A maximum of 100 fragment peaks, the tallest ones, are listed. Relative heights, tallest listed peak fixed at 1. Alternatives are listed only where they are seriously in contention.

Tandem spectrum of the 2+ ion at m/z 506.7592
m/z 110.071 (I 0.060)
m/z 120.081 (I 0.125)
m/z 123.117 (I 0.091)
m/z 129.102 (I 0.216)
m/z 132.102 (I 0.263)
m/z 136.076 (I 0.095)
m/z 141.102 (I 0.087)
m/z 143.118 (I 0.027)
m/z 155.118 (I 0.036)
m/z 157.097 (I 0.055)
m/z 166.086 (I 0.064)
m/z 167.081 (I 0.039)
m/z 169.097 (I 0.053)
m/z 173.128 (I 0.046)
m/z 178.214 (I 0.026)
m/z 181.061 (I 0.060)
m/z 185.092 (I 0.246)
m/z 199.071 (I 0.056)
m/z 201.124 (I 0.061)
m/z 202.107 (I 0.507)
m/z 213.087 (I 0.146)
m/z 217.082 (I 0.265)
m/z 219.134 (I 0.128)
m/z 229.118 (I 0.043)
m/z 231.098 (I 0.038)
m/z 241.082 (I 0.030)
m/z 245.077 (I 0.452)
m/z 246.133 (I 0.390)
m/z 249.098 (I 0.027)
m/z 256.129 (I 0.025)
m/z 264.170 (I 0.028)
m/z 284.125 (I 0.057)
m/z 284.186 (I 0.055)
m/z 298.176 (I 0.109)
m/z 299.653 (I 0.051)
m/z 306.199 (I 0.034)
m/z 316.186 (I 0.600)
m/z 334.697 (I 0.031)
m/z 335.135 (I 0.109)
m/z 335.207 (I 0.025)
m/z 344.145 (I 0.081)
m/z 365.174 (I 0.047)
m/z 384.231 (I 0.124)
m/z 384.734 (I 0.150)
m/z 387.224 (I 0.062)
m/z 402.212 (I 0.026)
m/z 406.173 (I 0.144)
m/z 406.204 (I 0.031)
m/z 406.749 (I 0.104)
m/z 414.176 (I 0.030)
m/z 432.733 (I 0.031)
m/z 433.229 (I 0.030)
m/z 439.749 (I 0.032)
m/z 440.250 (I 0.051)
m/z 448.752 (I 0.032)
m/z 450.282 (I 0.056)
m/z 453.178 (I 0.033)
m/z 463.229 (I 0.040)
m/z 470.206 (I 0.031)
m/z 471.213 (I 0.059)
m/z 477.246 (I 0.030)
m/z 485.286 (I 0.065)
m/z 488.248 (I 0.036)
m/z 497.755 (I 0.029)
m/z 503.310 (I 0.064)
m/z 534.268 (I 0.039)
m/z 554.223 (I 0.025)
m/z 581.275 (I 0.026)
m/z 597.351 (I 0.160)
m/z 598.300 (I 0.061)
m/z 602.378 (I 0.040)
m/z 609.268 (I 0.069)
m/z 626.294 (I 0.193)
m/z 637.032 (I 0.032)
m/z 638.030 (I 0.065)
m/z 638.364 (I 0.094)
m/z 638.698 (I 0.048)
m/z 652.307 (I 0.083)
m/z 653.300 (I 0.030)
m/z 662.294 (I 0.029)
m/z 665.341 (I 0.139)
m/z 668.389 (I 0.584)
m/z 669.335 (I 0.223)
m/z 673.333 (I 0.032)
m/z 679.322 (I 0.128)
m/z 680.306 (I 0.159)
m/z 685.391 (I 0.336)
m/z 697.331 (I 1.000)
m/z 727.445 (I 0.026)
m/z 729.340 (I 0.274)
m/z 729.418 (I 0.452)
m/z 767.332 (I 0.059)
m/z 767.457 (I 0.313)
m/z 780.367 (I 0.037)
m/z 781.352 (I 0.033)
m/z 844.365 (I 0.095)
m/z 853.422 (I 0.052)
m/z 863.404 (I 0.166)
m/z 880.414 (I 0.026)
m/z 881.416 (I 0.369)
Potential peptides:
1) KYNGYAPSI [secure, 99%]
Modified residues: none
Elemental formula: C47H69N11O14
Calculated monoisotopic mass: 1011.5025 Da
Error: +1.3 ppm
Share of listed intensity explained: 35%
From protein: Tyrosine aminotransferase (TAT, P17735)
Organism: Homo sapiens
Order taken from the database: K1-N3
Interpreted peaks:
697.331: b6
316.186: y3
881.416: b8
132.102: y1
669.335: a6
626.294: b5
863.404: b8-H2O
680.306: b6-NH3
406.173: int. NGYA
219.134: y2
679.322: b6-H2O
298.176: y3-H2O
335.135: int. YNG
136.076: imm(Y)
609.268: b5-NH3
387.224: y4
201.124: y2-H2O
598.300: a5
853.422: a8
463.229: b4
406.204: b3
497.755: p-H2O++
264.170: a2
256.129: int. APS
Likely interfering peptide: DEVAFRKF, charge 2, m/z 506.27; its peaks: y1 166.086, b2 245.077, b3 344.145, y3 450.282, y4 597.351, y5 668.389, y6 767.457

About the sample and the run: The sample derives from Homo sapiens. Recorded for this sample: extract: HLA-I bound peptides (immunoprecipitation). No protease step here; the peptides were measured undigested. Tandem mass spectra were obtained on Orbitrap Fusion Lumos by means of HCD fragmentation.